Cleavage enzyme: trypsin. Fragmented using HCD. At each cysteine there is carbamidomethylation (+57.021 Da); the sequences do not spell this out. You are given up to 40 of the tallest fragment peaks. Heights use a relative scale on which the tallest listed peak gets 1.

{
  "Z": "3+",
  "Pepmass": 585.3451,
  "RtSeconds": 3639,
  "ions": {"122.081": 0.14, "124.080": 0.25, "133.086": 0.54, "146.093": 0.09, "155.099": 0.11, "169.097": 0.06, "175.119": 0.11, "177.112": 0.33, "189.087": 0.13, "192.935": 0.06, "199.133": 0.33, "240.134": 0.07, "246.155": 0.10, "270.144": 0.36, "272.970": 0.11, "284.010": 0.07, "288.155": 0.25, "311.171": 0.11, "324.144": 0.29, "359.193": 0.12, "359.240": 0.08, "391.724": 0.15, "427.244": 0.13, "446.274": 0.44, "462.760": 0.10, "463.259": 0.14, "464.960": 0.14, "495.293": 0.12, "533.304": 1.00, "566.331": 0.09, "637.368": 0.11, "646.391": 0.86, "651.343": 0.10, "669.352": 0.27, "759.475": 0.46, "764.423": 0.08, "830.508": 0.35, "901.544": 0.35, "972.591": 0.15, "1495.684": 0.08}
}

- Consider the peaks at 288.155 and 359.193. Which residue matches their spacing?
  Gap 71.038: alanine (A), residue mass 71.037.

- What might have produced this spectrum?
  TSVAPAAALAAALLSSLAR 99%

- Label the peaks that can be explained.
  175.119 = y1 | 246.155 = y2 | 359.240 = y3 | 446.274 = y4 | 533.304 = y5 | 646.391 = y6 | 759.475 = y7 | 830.508 = y8 | 901.544 = y9 | 972.591 = y10 | 189.087 = b2 | 288.155 = b3 | 359.193 = b4 | 669.352 = b8 | 270.144 = b3-H2O | 651.343 = b8-H2O | 764.423 = b9-H2O | 169.097 = internal-AP | 240.134 = internal-APA | 311.171 = internal-APAA | 495.293 = internal-PAAALA

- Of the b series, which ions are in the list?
  b2, b3, b4 and b8.

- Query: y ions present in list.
  y1, y2, y3, y4, y5, y6, y7, y8, y9 and y10.

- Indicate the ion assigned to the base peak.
  The ion at m/z 533.304 is y5, corresponding to the last 5 residues (SSLAR), charge 1+.

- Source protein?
  Multiple inositol polyphosphate phosphatase 1 (MINPP1, Q9UNW1), residues 11 to 29.